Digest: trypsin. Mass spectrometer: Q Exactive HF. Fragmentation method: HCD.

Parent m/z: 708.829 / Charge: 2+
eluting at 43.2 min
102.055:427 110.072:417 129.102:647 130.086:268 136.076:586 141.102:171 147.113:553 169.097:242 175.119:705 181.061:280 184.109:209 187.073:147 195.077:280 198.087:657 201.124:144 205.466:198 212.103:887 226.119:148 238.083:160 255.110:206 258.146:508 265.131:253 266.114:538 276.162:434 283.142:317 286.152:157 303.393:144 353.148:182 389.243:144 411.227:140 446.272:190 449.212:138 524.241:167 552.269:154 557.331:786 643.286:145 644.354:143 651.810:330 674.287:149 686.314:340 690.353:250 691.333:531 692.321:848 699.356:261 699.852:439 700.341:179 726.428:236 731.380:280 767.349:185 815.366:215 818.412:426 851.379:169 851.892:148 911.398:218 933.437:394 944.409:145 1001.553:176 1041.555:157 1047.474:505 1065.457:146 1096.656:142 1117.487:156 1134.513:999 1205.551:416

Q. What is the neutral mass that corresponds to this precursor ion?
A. Using (m/z − 1.00728) × 2, the mass is 1415.643 Da.

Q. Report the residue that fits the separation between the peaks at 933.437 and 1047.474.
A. Gap of 114.037 observed, consistent with residue mass 114.043 for asparagine (N).

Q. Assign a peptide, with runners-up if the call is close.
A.
1. NPASNDSC(+71.04)PALEK (good)

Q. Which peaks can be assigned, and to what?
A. 102.055 -> E immonium, 129.102 -> y1-H2O, 130.086 -> y1-NH3, 141.102 -> internal PA-CO, 147.113 -> y1, 169.097 -> internal PA, 184.109 -> a2, 195.077 -> b2-NH3, 212.103 -> b2, 258.146 -> y2-H2O, 265.131 -> b3-H2O, 266.114 -> b3-NH3, 283.142 -> b3, 353.148 -> b4-NH3, 389.243 -> y3, 411.227 -> internal PALE, 524.241 -> y9^2, 557.331 -> y5, 643.286 -> y12-NH3^2, 651.810 -> y12^2, 731.380 -> y6, 818.412 -> y7, 933.437 -> y8, 1047.474 -> y9, 1117.487 -> y10-NH3, 1134.513 -> y10, 1205.551 -> y11

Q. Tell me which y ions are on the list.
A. y1, y3, y5, y6, y7, y8, y9, y10, y11 and y12.

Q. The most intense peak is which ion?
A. m/z: 1134.513 | Ion: y10 | Description: the last 10 residues (SNDSCPALEK), charge 1+

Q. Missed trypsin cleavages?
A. No site was missed.